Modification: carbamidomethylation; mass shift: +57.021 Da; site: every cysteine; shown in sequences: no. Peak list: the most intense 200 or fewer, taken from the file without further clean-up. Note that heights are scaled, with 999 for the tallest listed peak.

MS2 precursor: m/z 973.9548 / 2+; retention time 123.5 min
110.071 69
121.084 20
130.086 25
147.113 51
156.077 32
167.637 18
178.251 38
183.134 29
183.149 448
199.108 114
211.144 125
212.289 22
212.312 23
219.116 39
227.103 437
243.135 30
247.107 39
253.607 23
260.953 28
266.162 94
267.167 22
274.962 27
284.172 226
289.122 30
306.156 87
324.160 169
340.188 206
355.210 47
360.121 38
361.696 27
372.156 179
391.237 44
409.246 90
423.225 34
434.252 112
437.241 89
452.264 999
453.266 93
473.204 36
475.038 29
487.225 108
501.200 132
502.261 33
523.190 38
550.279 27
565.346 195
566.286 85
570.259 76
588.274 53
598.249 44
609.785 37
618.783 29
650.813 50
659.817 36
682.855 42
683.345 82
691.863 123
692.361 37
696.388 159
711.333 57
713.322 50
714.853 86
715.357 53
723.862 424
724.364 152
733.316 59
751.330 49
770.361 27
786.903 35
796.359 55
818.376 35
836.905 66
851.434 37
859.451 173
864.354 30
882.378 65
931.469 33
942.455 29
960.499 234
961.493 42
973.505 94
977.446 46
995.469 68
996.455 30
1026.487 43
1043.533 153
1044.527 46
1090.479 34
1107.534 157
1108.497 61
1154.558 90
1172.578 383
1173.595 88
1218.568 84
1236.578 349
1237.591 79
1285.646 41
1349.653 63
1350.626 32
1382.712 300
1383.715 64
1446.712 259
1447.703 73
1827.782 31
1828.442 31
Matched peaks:
147.113 y1
284.172 y2
355.210 y3
452.264 y4
565.346 y5
696.388 y6
859.451 y7
960.499 y8
1107.534 y9
1236.578 y10
1349.653 y11
1446.712 y12
723.862 y12(2+)
836.905 y14(2+)
372.156 b3
501.200 b4
598.249 b5
711.333 b6
130.086 y1-NH3
266.162 y2-H2O
434.252 y4-H2O
1043.533 y9-CH4SO
1172.578 y10-CH4SO
1218.568 y10-H2O
609.785 y10-H2O(2+)
1382.712 y12-CH4SO
691.863 y12-CH4SO(2+)
714.853 y12-H2O(2+)
247.107 a2
473.204 a4
570.259 a5
683.345 a6
183.149 internal PI-CO
199.108 internal PE-CO
211.144 internal PI
227.103 internal PE
243.135 internal IE
306.156 internal PAH
340.188 internal EPI
437.241 internal PEPI
487.225 internal PIEM(ox)
566.286 internal PEPIE
588.274 internal PIEM(ox)T
713.322 internal PEPIEM(ox)
751.330 internal PIEM(ox)TY
110.071 imm H
267.167 y2-H2O 13C
453.266 y4 13C
692.361 y12-CH4SO(2+) 13C
715.357 y12-H2O(2+) 13C
724.364 y12(2+) 13C
1237.591 y10 13C
1383.715 y12-CH4SO 13C
1447.703 y12 13C
ID: (pyro)-QYPEPIEM(ox)TYMLPAHK, near certain, 99%
Modifications: cyclisation to pyroglutamate on the N-terminus and oxidation on M8
Elemental formula: C89H131N19O26S2
Monoisotopic mass: 1945.8954 Da
Matched intensity: 78%
Bonds covered: 14 of 15
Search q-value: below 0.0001
Organism: Caenorhabditis elegans
Order not fixed by the main ion series: Q1-Y2

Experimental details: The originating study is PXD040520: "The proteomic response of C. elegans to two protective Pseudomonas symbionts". In terms of species, the sample is from Caenorhabditis elegans. Sample conditions: material: whole body; genotype: wild type; treatment: Pseudomonas lurida MYb11; time: 12 h post L4 (young adult); medium: peptone-free medium plates. Digestion enzyme: trypsin. Recorded with HCD fragmentation (instrument: Orbitrap Fusion Lumos).